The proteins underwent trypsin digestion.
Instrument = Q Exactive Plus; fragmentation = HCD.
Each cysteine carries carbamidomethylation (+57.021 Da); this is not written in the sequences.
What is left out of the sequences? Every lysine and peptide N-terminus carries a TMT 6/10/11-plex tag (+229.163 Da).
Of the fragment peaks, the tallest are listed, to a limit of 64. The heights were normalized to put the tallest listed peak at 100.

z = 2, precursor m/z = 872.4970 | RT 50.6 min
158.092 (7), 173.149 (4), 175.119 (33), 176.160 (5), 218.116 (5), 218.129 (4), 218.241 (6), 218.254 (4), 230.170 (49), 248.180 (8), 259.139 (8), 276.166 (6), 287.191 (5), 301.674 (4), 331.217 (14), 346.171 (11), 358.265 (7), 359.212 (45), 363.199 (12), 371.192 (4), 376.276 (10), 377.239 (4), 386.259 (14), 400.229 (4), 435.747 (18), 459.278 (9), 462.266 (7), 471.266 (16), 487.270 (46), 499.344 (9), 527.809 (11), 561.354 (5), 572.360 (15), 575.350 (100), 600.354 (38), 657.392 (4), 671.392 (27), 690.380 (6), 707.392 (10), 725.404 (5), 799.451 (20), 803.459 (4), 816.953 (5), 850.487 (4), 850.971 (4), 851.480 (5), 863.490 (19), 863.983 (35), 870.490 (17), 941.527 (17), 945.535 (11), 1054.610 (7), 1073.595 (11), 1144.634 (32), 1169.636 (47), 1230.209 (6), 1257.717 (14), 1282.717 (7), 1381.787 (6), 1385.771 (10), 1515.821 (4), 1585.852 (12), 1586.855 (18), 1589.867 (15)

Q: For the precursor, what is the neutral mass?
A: 1742.979 Da. Working: subtract the proton mass 1.00728 from the m/z, then multiply by 2.

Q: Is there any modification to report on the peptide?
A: No modification to report.

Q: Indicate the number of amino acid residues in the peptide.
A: Number of residues: 14.

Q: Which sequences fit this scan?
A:
  EQIAQAALDLVSTR	very high, 99%

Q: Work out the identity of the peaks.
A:
575.350	y5
230.170	whole tag
1169.636	b9
487.270	b2
359.212	b1
600.354	b3
863.983	p-NH3++
175.119	y1
1144.634	y11
671.392	b4
799.451	b5
863.490	p-H2O++
870.490	b6
941.527	b7
572.360	a3
331.217	a1
1257.717	y12
363.199	y3
945.535	y9
1073.595	y10
346.171	y3-NH3
1385.771	y13
459.278	a2
259.139	y2-NH3
1282.717	b10
462.266	y4
158.092	y1-NH3
1054.610	b8
1381.787	b11
276.166	y2
690.380	y6
371.192	int(AALD)
803.459	y7